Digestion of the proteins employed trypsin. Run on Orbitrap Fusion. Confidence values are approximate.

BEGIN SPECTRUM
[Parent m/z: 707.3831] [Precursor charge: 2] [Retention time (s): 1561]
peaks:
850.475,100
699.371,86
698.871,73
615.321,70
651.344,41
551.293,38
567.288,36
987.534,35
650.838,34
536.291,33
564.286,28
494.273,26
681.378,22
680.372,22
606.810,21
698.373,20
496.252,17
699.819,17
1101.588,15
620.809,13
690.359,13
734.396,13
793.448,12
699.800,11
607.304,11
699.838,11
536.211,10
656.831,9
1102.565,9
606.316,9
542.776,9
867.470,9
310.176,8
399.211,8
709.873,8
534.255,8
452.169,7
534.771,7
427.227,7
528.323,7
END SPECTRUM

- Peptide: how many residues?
  Residues: 13.

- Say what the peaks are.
  y4 496.252, y5 567.288, y6 680.372, y7 793.448, y8 850.475, y9 987.534, y9²⁺ 494.273, y10 1101.588, y10²⁺ 551.293, y11²⁺ 615.321, y12²⁺ 650.838, b4 427.227, b5 564.286, b7 734.396, y10-NH3²⁺ 542.776, y11-H2O²⁺ 606.316, y11-NH3²⁺ 606.810, a5 536.291, parent-H2O²⁺ 698.373, parent-NH3²⁺ 698.871, y12²⁺+i 651.344, parent-NH3²⁺+i 699.371

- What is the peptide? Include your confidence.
  LAQNHGLIASFSR (prob. 0.99)